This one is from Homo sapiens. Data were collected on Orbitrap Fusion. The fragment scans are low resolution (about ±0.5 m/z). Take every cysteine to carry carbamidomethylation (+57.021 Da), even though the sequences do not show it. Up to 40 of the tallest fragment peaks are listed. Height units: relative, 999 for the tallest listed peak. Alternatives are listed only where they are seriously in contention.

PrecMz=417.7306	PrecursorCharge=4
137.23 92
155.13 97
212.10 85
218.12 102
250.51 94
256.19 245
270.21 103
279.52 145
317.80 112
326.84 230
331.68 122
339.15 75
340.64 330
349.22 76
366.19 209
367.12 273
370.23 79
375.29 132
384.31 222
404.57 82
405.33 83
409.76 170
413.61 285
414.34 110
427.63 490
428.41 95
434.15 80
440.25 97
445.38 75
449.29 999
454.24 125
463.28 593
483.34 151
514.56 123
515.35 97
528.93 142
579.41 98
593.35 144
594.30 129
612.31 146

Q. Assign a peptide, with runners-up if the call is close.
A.
#1 R[Label:13C(6)15N(4)]R[Label:13C(6)15N(4)]PLHSSAMEVQTK[Label:13C(6)15N(2)] (99%)

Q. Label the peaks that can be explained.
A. 155.13 is y1, 256.19 is y2, 384.31 is y3, 483.34 is y4, 612.31 is y5, 340.64 is b5 2+, 427.63 is b7 2+, 463.28 is b8 2+, 528.93 is b9 2+, 593.35 is b10 2+

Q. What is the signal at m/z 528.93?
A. Peak at m/z 528.93, assigned b9 2+: the first 9 residues (RRPLHSSAM), charge 2+.

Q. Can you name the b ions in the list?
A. b5, b7, b8, b9 and b10.

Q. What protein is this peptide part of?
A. Transcription factor 4 (TCF4, P15884), residues 158 to 171.